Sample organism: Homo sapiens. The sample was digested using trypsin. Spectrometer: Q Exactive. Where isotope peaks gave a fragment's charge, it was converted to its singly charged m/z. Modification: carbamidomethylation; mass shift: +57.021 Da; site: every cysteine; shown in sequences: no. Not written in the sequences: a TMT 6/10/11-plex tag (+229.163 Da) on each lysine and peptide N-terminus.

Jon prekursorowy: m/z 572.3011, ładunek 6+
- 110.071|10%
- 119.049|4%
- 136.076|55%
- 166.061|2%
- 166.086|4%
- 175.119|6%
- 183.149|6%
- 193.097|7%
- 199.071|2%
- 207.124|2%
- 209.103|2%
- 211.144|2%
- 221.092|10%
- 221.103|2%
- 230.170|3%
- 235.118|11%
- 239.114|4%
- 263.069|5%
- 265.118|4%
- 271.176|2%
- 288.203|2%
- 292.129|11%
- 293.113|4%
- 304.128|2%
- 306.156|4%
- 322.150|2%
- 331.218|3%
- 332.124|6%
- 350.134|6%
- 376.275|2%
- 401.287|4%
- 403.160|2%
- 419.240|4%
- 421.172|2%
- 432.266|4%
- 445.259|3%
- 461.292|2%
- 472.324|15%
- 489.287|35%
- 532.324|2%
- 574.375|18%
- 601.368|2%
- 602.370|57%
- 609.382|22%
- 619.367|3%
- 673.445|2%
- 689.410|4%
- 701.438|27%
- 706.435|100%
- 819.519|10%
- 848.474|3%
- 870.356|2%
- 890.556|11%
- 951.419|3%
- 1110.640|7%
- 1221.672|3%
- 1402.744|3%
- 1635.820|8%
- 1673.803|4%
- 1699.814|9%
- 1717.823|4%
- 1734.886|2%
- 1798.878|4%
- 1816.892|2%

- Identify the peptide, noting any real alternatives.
  TTGIVM[Oxidation]DSGDGVTHTVPIYEGYALPHAILR
Match confidence: 0.99

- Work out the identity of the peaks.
  y6 at 706.435, b4 at 602.370, imm. Y at 136.076, b3 at 489.287, b5 at 701.438, y5 at 609.382, a4 at 574.375, y4 at 472.324, y8 at 890.556, GYA internal at 292.129, PH internal at 235.118, imm. H at 110.071, y7 at 819.519, GY internal at 221.092, b15-H2O at 1699.814, GY-CO internal at 193.097, y10 at 1110.640, PI-CO internal at 183.149, y1 at 175.119, YEG-H2O internal at 332.124, YEG internal at 350.134, M[Oxidation]D internal at 263.069, y6-NH3 at 689.410, b16-H2O at 1798.878, ALPH internal at 419.240, b15 at 1717.823, YE internal at 293.113, PHA internal at 306.156, YE-CO internal at 265.118, TH internal at 239.114, b2 at 432.266, y3 at 401.287, whole tag at 230.170, b1 at 331.218, y11-H2O at 1221.672, b6 at 848.474, y12 at 1402.744, y2 at 288.203, a3 at 461.292, b16 at 1816.892, PH-CO internal at 207.124, PI internal at 211.144, PHAIL internal at 532.324, TH-H2O internal at 221.103, y2-NH3 at 271.176, EGYA internal at 421.172, HA internal at 209.103, a5 at 673.445

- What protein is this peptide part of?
  Actin, cytoplasmic 2 (ACTG1, P63261), residues 148 to 177 (not unique: other genes encoding it, 1).

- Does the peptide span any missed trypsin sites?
  No missed sites.

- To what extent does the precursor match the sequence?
  theoretical_mz=572.3014; error=-0.6 ppm.